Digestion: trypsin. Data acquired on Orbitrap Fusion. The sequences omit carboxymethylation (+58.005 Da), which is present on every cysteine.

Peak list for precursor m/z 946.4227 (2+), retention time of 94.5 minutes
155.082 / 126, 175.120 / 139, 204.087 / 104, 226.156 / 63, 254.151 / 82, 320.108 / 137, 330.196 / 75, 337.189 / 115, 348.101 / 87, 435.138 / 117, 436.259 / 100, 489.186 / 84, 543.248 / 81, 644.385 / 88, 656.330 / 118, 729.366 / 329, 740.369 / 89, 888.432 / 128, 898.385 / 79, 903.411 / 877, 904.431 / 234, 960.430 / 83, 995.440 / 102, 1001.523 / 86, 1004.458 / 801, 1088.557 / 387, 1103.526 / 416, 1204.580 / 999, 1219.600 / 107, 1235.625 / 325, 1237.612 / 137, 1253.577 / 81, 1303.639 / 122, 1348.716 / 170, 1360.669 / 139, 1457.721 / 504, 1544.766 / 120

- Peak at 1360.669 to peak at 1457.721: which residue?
  Peak-to-peak difference 97.052; matches proline (P), residue mass 97.053.

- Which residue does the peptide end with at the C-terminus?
  R, arginine.

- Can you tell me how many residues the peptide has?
  It contains 16 residues.

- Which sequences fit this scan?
  CWSPGVTVTPEMCPIR
Probability correct: 99%

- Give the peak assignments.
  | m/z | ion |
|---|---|
| 155.082 | int. PG |
| 175.120 | y1 |
| 254.151 | int. PGV |
| 320.108 | a2 |
| 348.101 | b2 |
| 435.138 | b3 |
| 729.366 | y13++ |
| 903.411 | y7 |
| 1004.458 | y8 |
| 1103.526 | y9 |
| 1204.580 | y10 |
| 1303.639 | y11 |
| 1360.669 | y12 |
| 1457.721 | y13 |
| 1544.766 | y14 |

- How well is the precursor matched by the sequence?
  The deviation from the calculated m/z of 946.4230 is -0.3 ppm.

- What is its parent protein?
  Fibrillin-1 (FBN1, Q9TV36), residues 365 to 380; the same sequence is also encoded elsewhere (other genes: 8).